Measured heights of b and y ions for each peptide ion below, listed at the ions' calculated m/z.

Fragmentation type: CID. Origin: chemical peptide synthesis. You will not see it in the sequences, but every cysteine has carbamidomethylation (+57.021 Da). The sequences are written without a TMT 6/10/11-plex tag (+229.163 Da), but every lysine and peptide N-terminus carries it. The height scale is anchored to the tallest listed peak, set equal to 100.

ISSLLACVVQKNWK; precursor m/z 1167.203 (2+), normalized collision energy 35
1. 343.254 = 10 "b1"
2. 376.276 = 31 "y1"
3. 430.286 = 10 "b2"
4. 517.318 = 36 "b3"
5. 562.355 = 21 "y2"
6. 630.402 = 67 "b4"
7. 676.398 = 37 "y3"
8. 680.429 = 3 "y7++"
9. 743.486 = 88 "b5"
10. 760.445 = 17 "y8++"
11. 795.963 = 22 "y9++"
12. 814.524 = 75 "b6"
13. 829.507 = 10 "b11++"
14. 852.505 = 14 "y10++"
15. 886.529 = 20 "b12++"
16. 909.047 = 5 "y11++"
17. 952.563 = 12 "y12++"
18. 974.554 = 54 "b7"
19. 979.569 = 41 "b13++"
20. 996.079 = 61 "y13++"
21. 1033.656 = 59 "y4"
22. 1073.623 = 46 "b8"
23. 1172.691 = 29 "b9"
24. 1260.783 = 81 "y6"
25. 1300.750 = 32 "b10"
26. 1359.851 = 37 "y7"
27. 1519.882 = 77 "y8"
28. 1590.919 = 100 "y9"
29. 1658.008 = 39 "b11"
30. 1704.003 = 47 "y10"
31. 1772.050 = 16 "b12"
32. 1817.087 = 11 "y11"
33. 1904.119 = 8 "y12"
34. 1958.130 = 25 "b13"
35. 1991.151 = 36 "y13"

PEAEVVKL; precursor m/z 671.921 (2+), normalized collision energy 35
1. 344.252 = 9 "y4++"
2. 444.292 = 8 "y6++"
3. 456.266 = 21 "b2"
4. 489.360 = 16 "y2"
5. 527.303 = 9 "b3"
6. 588.428 = 16 "y3"
7. 606.374 = 100 "b7++"
8. 656.345 = 25 "b4"
9. 687.497 = 16 "y4"
10. 755.414 = 18 "b5"
11. 816.539 = 10 "y5"
12. 854.482 = 15 "b6"
13. 887.576 = 23 "y6"
14. 1016.619 = 6 "y7"

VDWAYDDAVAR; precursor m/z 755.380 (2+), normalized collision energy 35
1. 329.239 = 12 "b1"
2. 416.262 = 56 "y4"
3. 444.266 = 62 "b2"
4. 531.289 = 59 "y5"
5. 630.345 = 22 "b3"
6. 646.315 = 12 "y6"
7. 701.382 = 44 "b4"
8. 809.379 = 12 "y7"
9. 864.445 = 12 "b5"
10. 880.416 = 19 "y8"
11. 979.472 = 78 "b6"
12. 1066.495 = 100 "y9"
13. 1094.499 = 78 "b7"
14. 1165.536 = 19 "b8"
15. 1181.522 = 28 "y10"
16. 1264.605 = 12 "b9"
17. 1335.642 = 12 "b10"

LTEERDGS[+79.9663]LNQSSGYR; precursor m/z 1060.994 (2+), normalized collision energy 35
1. 343.254 = 1 "b1"
2. 395.204 = 2 "y3"
3. 444.302 = 2 "b2"
4. 482.236 = 4 "y4"
5. 569.268 = 6 "y5"
6. 573.345 = 16 "b3"
7. 574.740 = 4 "y10++"
8. 697.326 = 5 "y6"
9. 702.387 = 15 "b4"
10. 811.369 = 9 "y7"
11. 858.488 = 11 "b5"
12. 889.871 = 7 "y15++"
13. 892.407 = 2 "b14++"
14. 924.453 = 23 "y8"
15. 973.515 = 100 "b6"
16. 1030.537 = 21 "b7"
17. 1091.452 = 2 "y9"
18. 1148.473 = 25 "y10"
19. 1263.500 = 4 "y11"
20. 1419.601 = 4 "y12"
21. 1424.662 = 2 "b10"
22. 1548.644 = 4 "y13"
23. 1552.721 = 3 "b11"
24. 1778.734 = 1 "y15"
25. 1946.869 = 3 "b15"

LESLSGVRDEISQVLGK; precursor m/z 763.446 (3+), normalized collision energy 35
1. 343.254 = 16 "b1"
2. 376.276 = 14 "y1"
3. 433.297 = 64 "y2"
4. 472.297 = 27 "b2"
5. 536.322 = 16 "b8++"
6. 546.381 = 95 "y3"
7. 559.329 = 9 "b3"
8. 593.835 = 73 "b9++"
9. 645.450 = 39 "y4"
10. 658.356 = 50 "b10++"
11. 672.413 = 18 "b4"
12. 687.401 = 7 "y10++"
13. 714.898 = 23 "b11++"
14. 736.935 = 7 "y11++"
15. 758.414 = 5 "b12++"
16. 773.508 = 9 "y5"
17. 808.962 = 32 "y13++"
18. 816.466 = 14 "b6"
19. 822.444 = 75 "b13++"
20. 860.540 = 30 "y6"
21. 865.504 = 9 "y14++"
22. 871.978 = 89 "b14++"
23. 909.020 = 82 "y15++"
24. 915.535 = 18 "b7"
25. 928.520 = 55 "b15++"
26. 957.031 = 9 "b16++"
27. 973.624 = 100 "y7"
28. 1102.667 = 25 "y8"
29. 1186.663 = 7 "b9"
30. 1217.694 = 9 "y9"
31. 1428.790 = 2 "b11"
32. 1643.880 = 5 "b13"
33. 1742.949 = 2 "b14"

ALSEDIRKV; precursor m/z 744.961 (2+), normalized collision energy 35
1. 301.207 = 59 "b1"
2. 372.768 = 27 "y4++"
3. 414.291 = 61 "b2"
4. 475.344 = 59 "y2"
5. 501.323 = 37 "b3"
6. 507.793 = 7 "b7++"
7. 538.319 = 5 "y7++"
8. 594.861 = 10 "y8++"
9. 630.366 = 100 "b4"
10. 631.445 = 32 "y3"
11. 686.422 = 71 "b8++"
12. 858.477 = 12 "b6"
13. 859.556 = 34 "y5"
14. 988.599 = 7 "y6"
15. 1014.578 = 20 "b7"
16. 1075.631 = 32 "y7"
17. 1188.715 = 24 "y8"

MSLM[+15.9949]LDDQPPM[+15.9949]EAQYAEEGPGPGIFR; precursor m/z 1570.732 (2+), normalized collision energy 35
1. 561.327 = 14 "b3"
2. 589.346 = 3 "y5"
3. 646.367 = 3 "y6"
4. 708.362 = 14 "b4"
5. 743.420 = 10 "y7"
6. 800.441 = 62 "y8"
7. 821.446 = 7 "b5"
8. 929.484 = 24 "y9"
9. 936.473 = 38 "b6"
10. 981.457 = 10 "y18++"
11. 1045.486 = 3 "y19++"
12. 1051.500 = 100 "b7"
13. 1058.526 = 17 "y10"
14. 1129.564 = 17 "y11"
15. 1179.559 = 76 "b8"
16. 1276.611 = 7 "b9"
17. 1290.573 = 3 "y23++"
18. 1292.627 = 24 "y12"
19. 1347.115 = 7 "y24++"
20. 1373.664 = 3 "b10"
21. 1390.631 = 3 "y25++"
22. 1420.686 = 14 "y13"
23. 1491.723 = 38 "y14"
24. 1520.700 = 7 "b11"
25. 1620.765 = 10 "y15"
26. 1649.742 = 7 "b12"
27. 1720.779 = 7 "b13"
28. 1767.801 = 7 "y16"
29. 1864.853 = 17 "y17"
30. 1961.906 = 69 "y18"

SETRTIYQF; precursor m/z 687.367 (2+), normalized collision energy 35
1. 294.145 = 3 "y2"
2. 317.202 = 8 "b1"
3. 352.200 = 7 "b4++"
4. 402.724 = 9 "b5++"
5. 446.245 = 42 "b2"
6. 457.208 = 3 "y3"
7. 459.266 = 10 "b6++"
8. 464.748 = 1 "y7++"
9. 540.798 = 26 "b7++"
10. 547.292 = 4 "b3"
11. 570.292 = 2 "y4"
12. 604.827 = 100 "b8++"
13. 671.340 = 2 "y5"
14. 703.394 = 4 "b4"
15. 804.441 = 2 "b5"
16. 827.441 = 5 "y6"
17. 917.525 = 10 "b6"
18. 928.489 = 57 "y7"
19. 1057.531 = 11 "y8"
20. 1080.589 = 14 "b7"
21. 1208.647 = 3 "b8"

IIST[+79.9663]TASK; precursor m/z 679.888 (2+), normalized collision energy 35
1. 318.200 = 2 "y4++"
2. 343.254 = 34 "b1"
3. 376.276 = 39 "y1"
4. 456.338 = 32 "b2"
5. 463.308 = 22 "y2"
6. 534.345 = 23 "y3"
7. 543.370 = 15 "b3"
8. 635.393 = 100 "y4"
9. 724.384 = 3 "b4"
10. 816.407 = 5 "y5"
11. 825.432 = 1 "b5"
12. 896.469 = 9 "b6"
13. 903.439 = 11 "y6"
14. 983.501 = 11 "b7"
15. 1016.523 = 17 "y7"

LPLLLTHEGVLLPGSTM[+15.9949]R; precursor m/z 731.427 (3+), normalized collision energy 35
1. 343.254 = 4 "b1"
2. 423.202 = 1 "y3"
3. 495.276 = 3 "y9++"
4. 509.337 = 11 "b7++"
5. 510.234 = 2 "y4"
6. 553.391 = 3 "b3"
7. 567.255 = 2 "y5"
8. 573.858 = 39 "b8++"
9. 588.308 = 1 "y11++"
10. 602.369 = 29 "b9++"
11. 651.903 = 68 "b10++"
12. 656.838 = 5 "y12++"
13. 664.308 = 69 "y6"
14. 666.475 = 9 "b4"
15. 707.361 = 2 "y13++"
16. 708.445 = 100 "b11++"
17. 763.903 = 2 "y14++"
18. 764.987 = 43 "b12++"
19. 777.392 = 20 "y7"
20. 779.559 = 12 "b5"
21. 813.513 = 2 "b13++"
22. 820.445 = 1 "y15++"
23. 842.024 = 2 "b14++"
24. 880.607 = 15 "b6"
25. 890.476 = 24 "y8"
26. 925.514 = 6 "y17++"
27. 989.545 = 4 "y9"
28. 1017.666 = 3 "b7"
29. 1046.566 = 18 "y10"
30. 1175.609 = 6 "y11"